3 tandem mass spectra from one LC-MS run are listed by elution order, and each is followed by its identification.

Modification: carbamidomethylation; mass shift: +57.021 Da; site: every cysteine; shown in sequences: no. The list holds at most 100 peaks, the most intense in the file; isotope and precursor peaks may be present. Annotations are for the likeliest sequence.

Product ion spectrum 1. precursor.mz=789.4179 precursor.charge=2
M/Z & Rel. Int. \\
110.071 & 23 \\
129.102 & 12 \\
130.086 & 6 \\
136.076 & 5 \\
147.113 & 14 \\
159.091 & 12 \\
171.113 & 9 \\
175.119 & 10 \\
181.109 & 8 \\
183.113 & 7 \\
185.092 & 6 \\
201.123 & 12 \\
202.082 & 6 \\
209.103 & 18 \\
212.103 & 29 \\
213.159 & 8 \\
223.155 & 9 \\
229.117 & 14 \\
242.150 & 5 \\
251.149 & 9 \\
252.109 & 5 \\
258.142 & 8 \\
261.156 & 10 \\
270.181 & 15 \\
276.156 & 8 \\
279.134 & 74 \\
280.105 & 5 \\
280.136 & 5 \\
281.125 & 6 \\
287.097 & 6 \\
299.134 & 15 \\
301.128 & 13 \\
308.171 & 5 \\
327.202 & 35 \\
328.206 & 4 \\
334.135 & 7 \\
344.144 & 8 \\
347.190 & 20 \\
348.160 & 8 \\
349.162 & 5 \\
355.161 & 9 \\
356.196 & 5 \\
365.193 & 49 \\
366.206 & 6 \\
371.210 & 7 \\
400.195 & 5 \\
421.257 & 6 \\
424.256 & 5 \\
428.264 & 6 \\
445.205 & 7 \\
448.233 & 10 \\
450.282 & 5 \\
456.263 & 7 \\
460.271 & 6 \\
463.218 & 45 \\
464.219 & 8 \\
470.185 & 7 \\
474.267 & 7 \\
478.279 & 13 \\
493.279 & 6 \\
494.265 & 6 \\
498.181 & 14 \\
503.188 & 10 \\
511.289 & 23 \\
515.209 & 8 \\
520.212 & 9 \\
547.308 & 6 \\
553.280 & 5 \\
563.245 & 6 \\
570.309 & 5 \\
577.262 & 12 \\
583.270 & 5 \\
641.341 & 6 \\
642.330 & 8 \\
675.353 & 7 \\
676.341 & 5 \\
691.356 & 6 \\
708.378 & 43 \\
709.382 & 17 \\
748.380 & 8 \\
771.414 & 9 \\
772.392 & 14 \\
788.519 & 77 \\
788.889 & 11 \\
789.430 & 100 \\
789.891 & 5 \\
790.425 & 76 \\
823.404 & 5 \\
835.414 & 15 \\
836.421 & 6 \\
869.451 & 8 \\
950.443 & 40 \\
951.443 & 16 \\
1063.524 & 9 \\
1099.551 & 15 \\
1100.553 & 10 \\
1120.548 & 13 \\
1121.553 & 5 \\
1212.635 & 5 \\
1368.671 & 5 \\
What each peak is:
* 147.113 = y1
* 261.156 = y2
* 474.267 = y4
* 708.378 = y6
* 823.404 = y7
* 1099.551 = y9
* 1212.635 = y10
* 675.353 = y11 2+
* 365.193 = b3
* 478.279 = b4
* 641.341 = b5
* 869.451 = b7
* 129.102 = y1-H2O
* 130.086 = y1-NH3
* 691.356 = y6-NH3
* 460.271 = b4-H2O
* 450.282 = a4
* 349.162 = internal PHN
* 448.233 = internal PHNV
* 110.071 = imm H
* 136.076 = imm Y
* 709.382 = y6 isotope
* 1100.553 = y9 isotope
Shortlist:
#1 INHIYIDPHNVNK as its M+1 isotope - 0.99
Modifications: none
Bonds covered: 9 of 12
Protein match: GDP-mannose 4,6 dehydratase 2 (MUR1, P93031)
Species: Arabidopsis thaliana
Order taken from the database: I1-N2, P8-H9, N10-V11

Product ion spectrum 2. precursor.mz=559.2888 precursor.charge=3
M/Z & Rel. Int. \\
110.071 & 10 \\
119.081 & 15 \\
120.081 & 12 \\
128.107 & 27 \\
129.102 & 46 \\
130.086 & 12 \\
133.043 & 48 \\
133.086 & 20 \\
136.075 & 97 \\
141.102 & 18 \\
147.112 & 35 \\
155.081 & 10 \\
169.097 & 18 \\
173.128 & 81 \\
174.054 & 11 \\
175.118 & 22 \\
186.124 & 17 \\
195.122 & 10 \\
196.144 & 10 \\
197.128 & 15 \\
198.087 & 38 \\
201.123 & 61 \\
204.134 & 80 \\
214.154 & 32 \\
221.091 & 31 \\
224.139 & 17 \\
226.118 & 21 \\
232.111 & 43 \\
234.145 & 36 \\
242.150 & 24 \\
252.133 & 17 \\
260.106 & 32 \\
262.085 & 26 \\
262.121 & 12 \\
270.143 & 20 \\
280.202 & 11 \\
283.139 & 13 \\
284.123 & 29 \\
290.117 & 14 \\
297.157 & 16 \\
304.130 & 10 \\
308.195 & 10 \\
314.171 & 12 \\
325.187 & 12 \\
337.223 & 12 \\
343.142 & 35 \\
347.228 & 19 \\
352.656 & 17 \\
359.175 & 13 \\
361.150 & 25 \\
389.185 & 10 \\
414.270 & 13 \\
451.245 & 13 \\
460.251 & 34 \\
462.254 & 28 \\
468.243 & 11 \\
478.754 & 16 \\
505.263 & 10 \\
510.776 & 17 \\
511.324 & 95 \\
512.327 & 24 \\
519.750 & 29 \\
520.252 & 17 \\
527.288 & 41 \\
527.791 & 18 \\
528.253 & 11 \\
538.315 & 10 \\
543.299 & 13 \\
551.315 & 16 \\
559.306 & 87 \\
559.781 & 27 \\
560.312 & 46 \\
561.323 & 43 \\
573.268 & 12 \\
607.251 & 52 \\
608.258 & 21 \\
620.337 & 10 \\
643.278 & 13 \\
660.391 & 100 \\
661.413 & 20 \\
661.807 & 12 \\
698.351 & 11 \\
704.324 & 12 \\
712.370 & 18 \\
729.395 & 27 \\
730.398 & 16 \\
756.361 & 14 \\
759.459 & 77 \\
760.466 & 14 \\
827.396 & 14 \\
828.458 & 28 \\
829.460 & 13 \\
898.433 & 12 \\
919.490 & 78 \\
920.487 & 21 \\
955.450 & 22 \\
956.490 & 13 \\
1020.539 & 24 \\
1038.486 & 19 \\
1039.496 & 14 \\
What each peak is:
* 175.118 = y1
* 528.253 = y4
* 643.278 = y5
* 756.361 = y6
* 1038.486 = y9
* 519.750 = y9 2+
* 242.150 = b2
* 224.139 = b2-H2O
* 337.223 = b3-H2O
* 620.337 = b6-H2O
* 214.154 = a2
* 110.071 = imm H
* 520.252 = y9 2+ isotope
* 1039.496 = y9 isotope
Shortlist:
#1 QIIPADPGQLDSHER - 0.85
Modifications: none
Bonds covered: 6 of 14
Order taken from the database: Q1-I2, I3-D6, P7-Q9, S12-E14

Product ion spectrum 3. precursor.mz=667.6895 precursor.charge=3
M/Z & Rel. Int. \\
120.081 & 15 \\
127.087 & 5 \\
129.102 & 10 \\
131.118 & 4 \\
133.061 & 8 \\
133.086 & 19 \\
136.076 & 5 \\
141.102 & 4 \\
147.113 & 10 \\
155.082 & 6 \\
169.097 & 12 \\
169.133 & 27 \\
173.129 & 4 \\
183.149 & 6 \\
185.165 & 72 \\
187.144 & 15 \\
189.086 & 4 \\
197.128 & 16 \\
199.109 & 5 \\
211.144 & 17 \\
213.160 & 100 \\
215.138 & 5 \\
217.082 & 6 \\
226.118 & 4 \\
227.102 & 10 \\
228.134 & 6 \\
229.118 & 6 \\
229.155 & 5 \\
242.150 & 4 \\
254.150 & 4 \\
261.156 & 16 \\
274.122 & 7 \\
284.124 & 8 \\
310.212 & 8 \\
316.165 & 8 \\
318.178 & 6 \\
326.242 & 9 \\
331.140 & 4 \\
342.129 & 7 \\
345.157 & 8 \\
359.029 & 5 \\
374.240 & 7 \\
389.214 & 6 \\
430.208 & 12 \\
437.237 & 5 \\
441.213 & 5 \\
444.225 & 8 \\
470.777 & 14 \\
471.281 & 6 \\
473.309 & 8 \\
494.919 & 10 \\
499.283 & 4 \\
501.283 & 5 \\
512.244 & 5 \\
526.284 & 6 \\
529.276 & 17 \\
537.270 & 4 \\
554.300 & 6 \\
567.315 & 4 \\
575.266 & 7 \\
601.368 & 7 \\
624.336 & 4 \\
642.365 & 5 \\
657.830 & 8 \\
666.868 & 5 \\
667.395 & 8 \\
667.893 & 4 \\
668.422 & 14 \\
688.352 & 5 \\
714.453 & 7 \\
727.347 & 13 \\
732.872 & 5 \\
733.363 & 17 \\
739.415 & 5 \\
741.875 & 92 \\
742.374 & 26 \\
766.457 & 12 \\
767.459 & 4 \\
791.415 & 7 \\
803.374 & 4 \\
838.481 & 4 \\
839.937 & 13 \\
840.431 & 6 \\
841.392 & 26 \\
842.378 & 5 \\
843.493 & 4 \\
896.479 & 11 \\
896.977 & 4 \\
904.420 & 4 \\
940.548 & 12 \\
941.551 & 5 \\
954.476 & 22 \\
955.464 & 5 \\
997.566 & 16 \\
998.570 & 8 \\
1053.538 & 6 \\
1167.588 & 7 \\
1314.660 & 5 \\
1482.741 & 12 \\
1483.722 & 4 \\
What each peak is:
* 147.113 = y1
* 261.156 = y2
* 374.240 = y3
* 473.309 = y4
* 601.368 = y5
* 714.453 = y6
* 843.493 = y7
* 940.548 = y8
* 470.777 = y8 2+
* 997.566 = y9
* 499.283 = y9 2+
* 274.122 = b2
* 345.157 = b3
* 444.225 = b4
* 575.266 = b5
* 688.352 = b6
* 803.374 = b7
* 904.420 = b8
* 129.102 = y1-H2O
* 471.281 = y8 2+ isotope
* 941.551 = y8 isotope
* 998.570 = y9 isotope
Shortlist:
#1 LCAVMLDTVGPELQVINK as its M+1 isotope - 0.90
Modifications: only the fixed ones
Bonds covered: 16 of 17
Order taken from the database: L1-C2

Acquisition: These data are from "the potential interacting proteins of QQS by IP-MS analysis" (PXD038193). Organism(s): Arabidopsis thaliana. Anthers at flower stages 12-15 were collected; proteins were immunoprecipitated via the FLAG or GFP tag and analysed by LC-MS/MS on an LTQ instrument. Recorded for this sample: material: anthers; time: flower stage 12-15; genotype: QQS overexpression (35S:QQS-Flag); extract: anti-FLAG immunoprecipitation. The protein sample was treated with trypsin for digestion. The peptide ions were fragmented by HCD; the mass spectrometer was LTQ.